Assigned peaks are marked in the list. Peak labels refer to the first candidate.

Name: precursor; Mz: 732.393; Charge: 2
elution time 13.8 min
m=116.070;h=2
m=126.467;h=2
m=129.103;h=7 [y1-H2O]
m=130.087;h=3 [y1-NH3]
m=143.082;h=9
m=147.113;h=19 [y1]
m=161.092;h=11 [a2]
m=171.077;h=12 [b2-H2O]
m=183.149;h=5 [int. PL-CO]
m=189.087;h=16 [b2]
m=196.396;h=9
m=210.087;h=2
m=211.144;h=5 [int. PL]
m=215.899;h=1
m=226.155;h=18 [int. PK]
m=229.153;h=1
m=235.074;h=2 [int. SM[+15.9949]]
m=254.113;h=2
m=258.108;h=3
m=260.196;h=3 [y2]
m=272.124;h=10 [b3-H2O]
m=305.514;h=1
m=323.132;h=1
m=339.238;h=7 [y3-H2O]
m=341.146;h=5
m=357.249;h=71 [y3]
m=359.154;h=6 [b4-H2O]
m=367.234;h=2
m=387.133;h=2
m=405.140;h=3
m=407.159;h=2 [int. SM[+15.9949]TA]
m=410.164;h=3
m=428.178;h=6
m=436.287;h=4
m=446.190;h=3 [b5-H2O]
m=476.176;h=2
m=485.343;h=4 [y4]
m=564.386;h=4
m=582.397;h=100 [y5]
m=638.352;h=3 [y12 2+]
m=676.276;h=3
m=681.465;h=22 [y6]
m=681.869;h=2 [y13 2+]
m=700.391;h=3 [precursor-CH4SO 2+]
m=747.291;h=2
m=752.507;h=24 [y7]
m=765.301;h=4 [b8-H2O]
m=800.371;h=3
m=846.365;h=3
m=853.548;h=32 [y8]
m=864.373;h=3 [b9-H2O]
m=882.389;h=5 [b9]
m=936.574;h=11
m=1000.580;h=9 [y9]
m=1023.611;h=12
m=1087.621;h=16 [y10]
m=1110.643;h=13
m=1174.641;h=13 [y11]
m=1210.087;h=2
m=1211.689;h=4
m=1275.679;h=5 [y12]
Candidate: TSTSSM[+15.9949]TAVPKPLK
Confidence: 99%
Modified residues: oxidation on M6
Matched intensity: 79%
Species: Sordaria macrospora

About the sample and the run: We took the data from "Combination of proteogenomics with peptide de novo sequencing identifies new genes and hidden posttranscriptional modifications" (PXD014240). Source species: Sordaria macrospora. The sample: strain: R19027 (wild type); genotype: wild type; genome: PRJNA391581; material: mycelium; time: 7 days; medium: BMM liquid medium; method: trypsin digestion, pH 8. Protease: trypsin.